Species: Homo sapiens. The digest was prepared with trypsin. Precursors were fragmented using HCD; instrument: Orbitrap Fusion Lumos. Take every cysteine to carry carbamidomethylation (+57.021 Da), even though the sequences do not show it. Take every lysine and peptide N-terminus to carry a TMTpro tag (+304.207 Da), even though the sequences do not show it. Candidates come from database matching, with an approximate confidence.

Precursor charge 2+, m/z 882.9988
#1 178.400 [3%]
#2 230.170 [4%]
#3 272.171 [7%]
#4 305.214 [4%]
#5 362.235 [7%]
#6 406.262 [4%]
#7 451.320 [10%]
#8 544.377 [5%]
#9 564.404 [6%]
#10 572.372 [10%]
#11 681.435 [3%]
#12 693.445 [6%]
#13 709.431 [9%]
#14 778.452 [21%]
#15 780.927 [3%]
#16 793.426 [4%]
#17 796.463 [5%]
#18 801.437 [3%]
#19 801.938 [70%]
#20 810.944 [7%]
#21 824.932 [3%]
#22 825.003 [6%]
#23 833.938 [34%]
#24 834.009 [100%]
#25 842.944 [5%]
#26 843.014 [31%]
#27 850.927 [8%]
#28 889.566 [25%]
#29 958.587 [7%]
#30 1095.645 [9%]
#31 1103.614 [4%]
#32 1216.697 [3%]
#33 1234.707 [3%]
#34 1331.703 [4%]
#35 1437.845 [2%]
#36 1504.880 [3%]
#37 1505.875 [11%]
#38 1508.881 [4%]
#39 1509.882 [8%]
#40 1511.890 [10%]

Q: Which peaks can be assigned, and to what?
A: 451.320 y1 +K, 564.404 y2 +L, 693.445 y3 +E, 889.566 y5 +PV, 362.235 b1 +G, 572.372 b3 +PI, 709.431 b4 +H, 958.587 y6-H3PO4, 1095.645 y7-H3PO4, 778.452 b5-H3PO4, 1103.614 b8-H3PO4, 1216.697 b9-H3PO4, 544.377 a3, 681.435 a4, 834.009 p-H3PO4++, 305.214 tag ion

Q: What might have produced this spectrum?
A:
1. GPIHS[Phospho]PVELK 0.99

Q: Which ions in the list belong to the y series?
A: y1, y2, y3 and y5.

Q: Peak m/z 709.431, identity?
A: m/z 709.431 is b4: the first 4 residues (GPIH), charge 1+.

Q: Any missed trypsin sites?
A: Zero.

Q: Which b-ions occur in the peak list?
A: b1, b3 and b4.